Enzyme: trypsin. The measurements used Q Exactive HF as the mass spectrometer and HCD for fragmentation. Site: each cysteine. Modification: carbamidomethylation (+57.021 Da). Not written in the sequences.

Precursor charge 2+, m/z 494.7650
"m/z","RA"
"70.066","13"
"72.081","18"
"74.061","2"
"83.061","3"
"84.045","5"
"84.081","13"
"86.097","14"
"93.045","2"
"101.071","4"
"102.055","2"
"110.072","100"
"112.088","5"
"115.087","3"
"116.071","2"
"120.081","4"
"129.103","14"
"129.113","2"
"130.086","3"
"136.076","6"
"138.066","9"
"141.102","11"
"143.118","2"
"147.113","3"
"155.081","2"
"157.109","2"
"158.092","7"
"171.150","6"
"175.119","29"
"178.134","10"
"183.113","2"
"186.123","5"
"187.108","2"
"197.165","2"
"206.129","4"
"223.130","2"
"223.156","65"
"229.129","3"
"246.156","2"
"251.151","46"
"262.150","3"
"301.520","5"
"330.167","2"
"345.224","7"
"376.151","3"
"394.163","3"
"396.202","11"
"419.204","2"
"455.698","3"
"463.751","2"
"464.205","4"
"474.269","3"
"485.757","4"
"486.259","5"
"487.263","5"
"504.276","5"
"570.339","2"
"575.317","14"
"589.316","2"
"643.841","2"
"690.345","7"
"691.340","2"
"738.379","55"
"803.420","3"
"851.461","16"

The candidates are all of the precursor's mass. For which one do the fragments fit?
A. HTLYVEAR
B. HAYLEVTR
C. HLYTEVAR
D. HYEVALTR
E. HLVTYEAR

Option C: HLYTEVAR.

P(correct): 0.99
Interpreted peaks: 72.081 imm V; 74.061 imm T; 84.045 imm E-H2O; 86.097 imm L/I; 102.055 imm E; 110.072 imm H; 112.088 imm R-NH3; 129.113 imm R; 136.076 imm Y; 157.109 y1-H2O; 158.092 y1-NH3; 175.119 y1; 223.156 a2; 229.129 y2-NH3; 246.156 y2; 251.151 b2; 330.167 TEV internal; 345.224 y3; 376.151 YTE-H2O internal; 394.163 YTE internal; 396.202 b3-H2O; 474.269 y4; 485.757 prec-H2O++; 486.259 prec-NH3++; 575.317 y5; 738.379 y6; 851.461 y7